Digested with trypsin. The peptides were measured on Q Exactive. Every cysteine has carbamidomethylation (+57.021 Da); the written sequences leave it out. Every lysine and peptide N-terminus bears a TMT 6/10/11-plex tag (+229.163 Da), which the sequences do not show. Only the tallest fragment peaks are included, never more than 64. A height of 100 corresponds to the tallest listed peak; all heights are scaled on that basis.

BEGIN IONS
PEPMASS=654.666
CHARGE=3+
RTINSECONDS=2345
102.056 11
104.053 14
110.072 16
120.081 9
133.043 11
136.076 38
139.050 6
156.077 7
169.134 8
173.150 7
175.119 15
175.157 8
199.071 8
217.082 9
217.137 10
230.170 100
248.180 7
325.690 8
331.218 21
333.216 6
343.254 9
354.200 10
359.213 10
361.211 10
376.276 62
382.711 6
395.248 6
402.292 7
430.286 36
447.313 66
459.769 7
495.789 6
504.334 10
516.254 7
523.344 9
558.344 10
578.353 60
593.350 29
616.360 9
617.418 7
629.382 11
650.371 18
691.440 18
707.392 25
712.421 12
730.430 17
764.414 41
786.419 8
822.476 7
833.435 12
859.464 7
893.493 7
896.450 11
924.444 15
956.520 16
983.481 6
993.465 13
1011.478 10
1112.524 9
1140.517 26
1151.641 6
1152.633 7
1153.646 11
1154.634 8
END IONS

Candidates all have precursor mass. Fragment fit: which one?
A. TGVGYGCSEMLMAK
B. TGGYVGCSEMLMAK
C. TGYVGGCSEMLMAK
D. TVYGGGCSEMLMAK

(D)
b and y ions matched to peaks: 11 for A, 11 for B, 12 for C and 14 for D.

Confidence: very strong, 99%
Peak assignments: y1 at 376.276, y2 at 447.313, y3 at 578.353, y4 at 691.440, y5 at 822.476, b1 at 331.218, b2 at 430.286, b3 at 593.350, b4 at 650.371, b5 at 707.392, b6 at 764.414, b7 at 924.444, b8 at 1011.478, b9 at 1140.517, b8-H2O at 993.465, a2 at 402.292, a7 at 896.450, a8 at 983.481, a9 at 1112.524, internal SE-H2O at 199.071, internal SE at 217.082, Imm-E at 102.056, Imm-M at 104.053, Imm-C(cam) at 133.043, Imm-Y at 136.076, intact tag at 230.170